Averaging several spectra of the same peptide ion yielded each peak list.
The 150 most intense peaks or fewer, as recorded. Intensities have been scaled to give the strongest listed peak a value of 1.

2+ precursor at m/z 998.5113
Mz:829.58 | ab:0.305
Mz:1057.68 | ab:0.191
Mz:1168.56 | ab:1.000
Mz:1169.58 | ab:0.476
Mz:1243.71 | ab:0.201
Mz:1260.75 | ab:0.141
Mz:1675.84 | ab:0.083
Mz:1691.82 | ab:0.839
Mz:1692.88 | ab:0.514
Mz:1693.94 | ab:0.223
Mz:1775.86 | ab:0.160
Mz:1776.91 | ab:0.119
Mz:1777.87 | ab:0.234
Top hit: [+304.2054]-SSEEAMNDYITK[+304.2054], probability 60%
Identified fragments:
- b(8), 1168.56
- b(8) isotope, 1169.58
- y(6), 1057.68

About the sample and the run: In terms of species, the sample is from Arabidopsis thaliana. Acquired with CID fragmentation. MS2 resolution: low (0.5 m/z tolerance).